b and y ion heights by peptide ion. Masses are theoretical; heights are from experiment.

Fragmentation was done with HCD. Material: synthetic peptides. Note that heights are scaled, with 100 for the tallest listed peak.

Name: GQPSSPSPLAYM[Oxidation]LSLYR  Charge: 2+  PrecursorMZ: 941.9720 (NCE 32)
pico 1697.857 intens. 15 (y15+)
pico 1600.804 intens. 15 (y14+)
pico 1513.772 intens. 19 (y13+)
pico 1426.740 intens. 100 (y12+)
pico 1329.687 intens. 25 (y11+)
pico 1242.655 intens. 79 (y10+)
pico 1145.602 intens. 14 (y9+)
pico 1032.518 intens. 49 (y8+)
pico 961.481 intens. 44 (y7+)
pico 849.432 intens. 41 (y15++)
pico 798.418 intens. 19 (y6+)
pico 757.390 intens. 19 (y13++)
pico 713.874 intens. 27 (y12++)
pico 665.347 intens. 11 (y11++)
pico 651.382 intens. 21 (y5+)
pico 621.831 intens. 79 (y10++)
pico 538.298 intens. 23 (y4+)
pico 457.204 intens. 15 (b5+)
pico 451.266 intens. 11 (y3+)
pico 370.172 intens. 3 (b4+)
pico 338.182 intens. 15 (y2+)
pico 283.140 intens. 7 (b3+)
pico 186.087 intens. 59 (b2+)
pico 175.119 intens. 18 (y1+)

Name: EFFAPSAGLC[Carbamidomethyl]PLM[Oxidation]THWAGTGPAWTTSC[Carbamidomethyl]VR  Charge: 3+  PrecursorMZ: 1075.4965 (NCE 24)
pico 1474.686 intens. 3 (y27++)
pico 1401.151 intens. 10 (y26++)
pico 1365.633 intens. 100 (y25++)
pico 1363.642 intens. 3 (y13+)
pico 1317.107 intens. 7 (y24++)
pico 1292.605 intens. 4 (y12+)
pico 1273.590 intens. 8 (y23++)
pico 1238.072 intens. 25 (y22++)
pico 1209.561 intens. 4 (y21++)
pico 1153.019 intens. 15 (y20++)
pico 1134.536 intens. 3 (y10+)
pico 1080.482 intens. 1 (b10+)
pico 1077.515 intens. 3 (y9+)
pico 1073.004 intens. 18 (y19++)
pico 920.451 intens. 3 (b9+)
pico 909.425 intens. 3 (y7+)
pico 894.418 intens. 3 (y16++)
pico 807.367 intens. 1 (b8+)
pico 750.346 intens. 5 (b7+)
pico 723.345 intens. 3 (y6+)
pico 539.261 intens. 1 (y9++)
pico 495.224 intens. 14 (b4+)
pico 424.187 intens. 32 (b3+)
pico 277.118 intens. 19 (b2+)
pico 175.119 intens. 1 (y1+)

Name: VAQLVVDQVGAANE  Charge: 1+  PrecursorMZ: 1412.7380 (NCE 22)
pico 1265.685 intens. 10 (b13+)
pico 1242.632 intens. 3 (y12+)
pico 1151.642 intens. 45 (b12+)
pico 1114.574 intens. 3 (y11+)
pico 1080.605 intens. 44 (b11+)
pico 1009.568 intens. 20 (b10+)
pico 1001.490 intens. 4 (y10+)
pico 952.546 intens. 100 (b9+)
pico 902.421 intens. 13 (y9+)
pico 853.478 intens. 49 (b8+)
pico 803.353 intens. 15 (y8+)
pico 725.419 intens. 9 (b7+)
pico 688.326 intens. 11 (y7+)
pico 610.392 intens. 17 (b6+)
pico 560.267 intens. 3 (y6+)
pico 511.324 intens. 18 (b5+)
pico 461.199 intens. 2 (y5+)
pico 412.255 intens. 5 (b4+)
pico 299.171 intens. 2 (b3+)

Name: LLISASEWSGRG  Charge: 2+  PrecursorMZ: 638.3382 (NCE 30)
pico 1162.585 intens. 4 (y11+)
pico 1049.501 intens. 57 (y10+)
pico 936.417 intens. 100 (y9+)
pico 849.385 intens. 32 (y8+)
pico 778.348 intens. 44 (y7+)
pico 691.316 intens. 12 (y6+)
pico 562.273 intens. 21 (y5+)
pico 525.254 intens. 5 (y10++)
pico 498.329 intens. 1 (b5+)
pico 427.292 intens. 4 (b4+)
pico 376.194 intens. 11 (y4+)
pico 340.259 intens. 6 (b3+)
pico 289.162 intens. 5 (y3+)
pico 227.175 intens. 82 (b2+)

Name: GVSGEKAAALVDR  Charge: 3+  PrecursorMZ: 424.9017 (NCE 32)
pico 972.547 intens. 2 (y9+)
pico 843.505 intens. 14 (y8+)
pico 771.400 intens. 7 (b9+)
pico 715.410 intens. 100 (y7+)
pico 700.362 intens. 6 (b8+)
pico 644.373 intens. 73 (y6+)
pico 629.325 intens. 6 (b7+)
pico 573.336 intens. 45 (y5+)
pico 558.804 intens. 74 (y11++)
pico 558.288 intens. 1 (b6+)
pico 549.793 intens. 6 (b12++)
pico 515.288 intens. 9 (y10++)
pico 502.298 intens. 39 (y4+)
pico 486.777 intens. 3 (y9++)
pico 430.193 intens. 1 (b5+)
pico 422.256 intens. 24 (y8++)
pico 389.214 intens. 54 (y3+)
pico 386.203 intens. 4 (b9++)
pico 315.166 intens. 2 (b7++)
pico 290.146 intens. 19 (y2+)
pico 251.653 intens. 3 (y4++)
pico 244.129 intens. 3 (b3+)
pico 195.111 intens. 2 (y3++)
pico 175.119 intens. 50 (y1+)
pico 157.097 intens. 35 (b2+)

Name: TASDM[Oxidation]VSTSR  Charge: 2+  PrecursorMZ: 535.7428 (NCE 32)
pico 969.431 intens. 6 (y9+)
pico 898.393 intens. 100 (y8+)
pico 811.361 intens. 29 (y7+)
pico 696.334 intens. 32 (y6+)
pico 621.255 intens. 1 (b6+)
pico 549.299 intens. 54 (y5+)
pico 522.186 intens. 4 (b5+)
pico 485.219 intens. 8 (y9++)
pico 450.231 intens. 92 (y4+)
pico 449.700 intens. 20 (y8++)
pico 406.184 intens. 7 (y7++)
pico 375.151 intens. 6 (b4+)
pico 363.199 intens. 16 (y3+)
pico 348.671 intens. 15 (y6++)
pico 262.151 intens. 8 (y2+)
pico 260.124 intens. 8 (b3+)
pico 175.119 intens. 5 (y1+)
pico 173.092 intens. 71 (b2+)

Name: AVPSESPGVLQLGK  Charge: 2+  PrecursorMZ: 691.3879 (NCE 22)
pico 1211.663 intens. 3 (y12+)
pico 898.536 intens. 2 (y9+)
pico 811.504 intens. 3 (y8+)
pico 606.335 intens. 100 (y12++)
pico 171.113 intens. 2 (b2+)

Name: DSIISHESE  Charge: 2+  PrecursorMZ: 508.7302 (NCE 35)
pico 814.394 intens. 9 (y7+)
pico 701.310 intens. 40 (y6+)
pico 588.226 intens. 38 (y5+)
pico 501.194 intens. 22 (y4+)
pico 429.234 intens. 2 (b4+)
pico 407.701 intens. 4 (y7++)
pico 364.135 intens. 3 (y3+)
pico 351.159 intens. 2 (y6++)
pico 316.150 intens. 10 (b3+)
pico 251.101 intens. 4 (y4++)
pico 235.092 intens. 13 (y2+)
pico 203.066 intens. 23 (b2+)
pico 148.060 intens. 100 (y1+)

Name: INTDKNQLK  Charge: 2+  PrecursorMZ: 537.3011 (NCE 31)
pico 960.511 intens. 44 (y8+)
pico 927.489 intens. 15 (b8+)
pico 846.468 intens. 100 (y7+)
pico 814.405 intens. 25 (b7+)
pico 745.420 intens. 31 (y6+)
pico 630.393 intens. 25 (y5+)
pico 502.298 intens. 18 (y4+)
pico 480.759 intens. 97 (y8++)
pico 423.738 intens. 35 (y7++)
pico 407.706 intens. 6 (b7++)
pico 329.182 intens. 7 (b3+)
pico 260.197 intens. 16 (y2+)
pico 228.134 intens. 48 (b2+)
pico 147.113 intens. 62 (y1+)

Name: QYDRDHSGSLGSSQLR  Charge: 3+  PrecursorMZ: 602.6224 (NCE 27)
pico 991.517 intens. 19 (y10+)
pico 904.485 intens. 26 (y9+)
pico 847.463 intens. 16 (y8+)
pico 839.401 intens. 12 (y15++)
pico 815.343 intens. 14 (b6+)
pico 760.431 intens. 23 (y7+)
pico 757.869 intens. 16 (y14++)
pico 700.355 intens. 9 (y13++)
pico 678.284 intens. 7 (b5+)
pico 652.287 intens. 2 (b12++)
pico 647.347 intens. 100 (y6+)
pico 608.771 intens. 12 (b11++)
pico 590.326 intens. 21 (y5+)
pico 580.260 intens. 21 (b10++)
pico 564.791 intens. 7 (y11++)
pico 523.718 intens. 33 (b9++)
pico 503.294 intens. 7 (y4+)
pico 480.202 intens. 14 (b8++)
pico 451.691 intens. 23 (b7++)
pico 408.175 intens. 19 (b6++)
pico 380.719 intens. 5 (y7++)
pico 175.119 intens. 5 (y1+)

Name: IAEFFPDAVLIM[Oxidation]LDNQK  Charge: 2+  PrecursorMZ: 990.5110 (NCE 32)
pico 1666.851 intens. 3 (y14+)
pico 1519.782 intens. 13 (y13+)
pico 1372.714 intens. 100 (y12+)
pico 1275.661 intens. 9 (y11+)
pico 1160.634 intens. 11 (y10+)
pico 1103.577 intens. 1 (b10+)
pico 1089.597 intens. 14 (y9+)
pico 990.529 intens. 54 (y8+)
pico 891.425 intens. 3 (b8+)
pico 877.445 intens. 29 (y7+)
pico 764.361 intens. 38 (y6+)
pico 760.395 intens. 7 (y13++)
pico 686.861 intens. 13 (y12++)
pico 617.325 intens. 19 (y5+)
pico 608.308 intens. 10 (b5+)
pico 504.241 intens. 17 (y4+)
pico 461.239 intens. 36 (b4+)
pico 389.214 intens. 18 (y3+)
pico 314.171 intens. 86 (b3+)
pico 275.171 intens. 4 (y2+)
pico 185.128 intens. 68 (b2+)
pico 147.113 intens. 6 (y1+)

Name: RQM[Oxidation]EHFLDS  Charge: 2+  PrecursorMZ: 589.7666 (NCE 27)
pico 958.456 intens. 2 (b7+)
pico 845.372 intens. 14 (b6+)
pico 698.304 intens. 35 (b5+)
pico 618.288 intens. 3 (y5+)
pico 561.245 intens. 6 (b4+)
pico 537.245 intens. 100 (b8++)
pico 481.229 intens. 5 (y4+)
pico 479.732 intens. 48 (b7++)
pico 432.202 intens. 2 (b3+)
pico 423.190 intens. 84 (b6++)
pico 349.656 intens. 38 (b5++)
pico 334.161 intens. 4 (y3+)
pico 221.077 intens. 4 (y2+)

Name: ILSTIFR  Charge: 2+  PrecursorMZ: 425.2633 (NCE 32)
pico 736.435 intens. 23 (y6+)
pico 623.351 intens. 100 (y5+)
pico 536.319 intens. 8 (y4+)
pico 435.271 intens. 4 (y3+)
pico 322.187 intens. 4 (y2+)
pico 227.175 intens. 12 (b2+)
pico 175.119 intens. 8 (y1+)

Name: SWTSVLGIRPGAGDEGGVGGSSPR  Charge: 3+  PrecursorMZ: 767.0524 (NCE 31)
pico 1299.592 intens. 14 (y15+)
pico 1202.540 intens. 1 (y14+)
pico 1145.518 intens. 1 (y13+)
pico 1074.481 intens. 3 (y12+)
pico 1017.460 intens. 1 (y11+)
pico 1013.519 intens. 76 (y22++)
pico 1000.557 intens. 3 (b9+)
pico 970.977 intens. 1 (b21++)
pico 962.995 intens. 47 (y21++)
pico 919.479 intens. 23 (y20++)
pico 902.433 intens. 16 (y10+)
pico 870.439 intens. 97 (b18++)
pico 869.945 intens. 100 (y19++)
pico 813.403 intens. 93 (y18++)
pico 792.394 intens. 2 (b16++)
pico 784.892 intens. 13 (y17++)
pico 773.390 intens. 11 (y9+)
pico 731.372 intens. 3 (b7+)
pico 728.350 intens. 19 (y16++)
pico 716.369 intens. 5 (y8+)
pico 659.347 intens. 3 (y7+)
pico 650.300 intens. 8 (y15++)
pico 561.267 intens. 8 (b5+)
pico 560.279 intens. 18 (y6+)
pico 503.257 intens. 3 (y5+)
pico 462.198 intens. 2 (b4+)
pico 446.236 intens. 1 (y4+)
pico 375.166 intens. 9 (b3+)
pico 359.204 intens. 2 (y3+)
pico 274.119 intens. 52 (b2+)
pico 272.172 intens. 5 (y2+)
pico 252.132 intens. 2 (y5++)
pico 175.119 intens. 7 (y1+)